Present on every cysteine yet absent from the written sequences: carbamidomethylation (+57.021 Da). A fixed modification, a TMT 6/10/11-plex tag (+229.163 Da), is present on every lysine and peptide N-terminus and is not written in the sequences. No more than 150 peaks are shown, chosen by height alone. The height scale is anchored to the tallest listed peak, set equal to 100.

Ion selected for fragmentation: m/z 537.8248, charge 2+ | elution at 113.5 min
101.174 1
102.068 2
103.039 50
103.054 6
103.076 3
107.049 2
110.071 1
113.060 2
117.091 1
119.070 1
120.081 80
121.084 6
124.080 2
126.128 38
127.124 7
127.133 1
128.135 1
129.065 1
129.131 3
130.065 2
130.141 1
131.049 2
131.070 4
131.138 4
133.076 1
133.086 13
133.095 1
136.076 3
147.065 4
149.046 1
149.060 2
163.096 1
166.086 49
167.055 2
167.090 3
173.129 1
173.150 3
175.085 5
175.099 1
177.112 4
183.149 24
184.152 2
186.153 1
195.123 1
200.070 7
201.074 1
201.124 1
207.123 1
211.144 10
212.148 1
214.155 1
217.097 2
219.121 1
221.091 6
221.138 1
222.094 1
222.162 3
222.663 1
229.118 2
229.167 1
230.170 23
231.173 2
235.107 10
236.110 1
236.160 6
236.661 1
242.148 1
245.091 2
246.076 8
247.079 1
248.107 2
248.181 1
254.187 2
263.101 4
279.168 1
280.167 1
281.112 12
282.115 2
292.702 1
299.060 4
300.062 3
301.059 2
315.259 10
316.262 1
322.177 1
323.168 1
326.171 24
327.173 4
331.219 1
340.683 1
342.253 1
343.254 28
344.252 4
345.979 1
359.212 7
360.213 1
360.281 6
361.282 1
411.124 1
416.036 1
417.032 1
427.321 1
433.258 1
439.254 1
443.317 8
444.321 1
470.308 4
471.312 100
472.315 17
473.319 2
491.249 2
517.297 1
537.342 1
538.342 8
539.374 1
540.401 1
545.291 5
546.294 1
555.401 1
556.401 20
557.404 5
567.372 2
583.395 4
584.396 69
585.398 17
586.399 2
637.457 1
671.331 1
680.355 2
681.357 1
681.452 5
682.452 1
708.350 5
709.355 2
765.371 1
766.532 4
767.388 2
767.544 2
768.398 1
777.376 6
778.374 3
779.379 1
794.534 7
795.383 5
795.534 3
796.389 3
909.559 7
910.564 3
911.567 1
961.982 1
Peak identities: y1 166.09, y2 281.11, y4 491.25, b1 343.25, b2 471.31, b3 584.40, b4 681.45, b5 794.53, b6 909.56, y2-H2O 263.10, b3-NH3 567.37, a1 315.26, a2 443.32, a3 556.40, a5 766.53, internal LP-CO 183.15, internal LD-CO 201.12, internal LP 211.14, internal QL-CO 214.16, internal LD 229.12, internal QL 242.15, internal PLD 326.17, internal LPLD 439.25, imm. F 120.08, whole tag 230.17, reporter ion 126.13, reporter ion 127.12, reporter ion 127.13, reporter ion 128.14, reporter ion 129.13, reporter ion 130.14, reporter ion 131.14, imm. F isotope 121.08, y1 isotope 167.09, internal LP-CO isotope 184.15, internal LP isotope 212.15, whole tag isotope 231.17, y2 isotope 282.12, a1 isotope 316.26, internal PLD isotope 327.17, a2 isotope 444.32, b2 isotope 472.32, b2 2nd isotope 473.32, a3 isotope 557.40, b3 isotope 585.40, b3 2nd isotope 586.40, b4 isotope 682.45, b5 isotope 795.53, b6 isotope 910.56, b6 2nd isotope 911.57
Possible peptides: {"IQLPLDF": "98%"}
Chemical formula: C49[13C]4H84N9[15N]O13; Mass error: +2.5 ppm; Bonds covered: 6 of 6; Source protein: Parotid secretory protein (Q0PMN3); Precursor neutral mass: 1073.635 Da

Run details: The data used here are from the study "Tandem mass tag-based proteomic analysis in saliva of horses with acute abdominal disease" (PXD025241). The sample material stems from Equus caballus. Sample details: material: saliva; mixed conditions: acute abdominal disease and healthy horses with pooled internal standard. Digestion: trypsin. Measurements were performed with Q Exactive Plus as the instrument.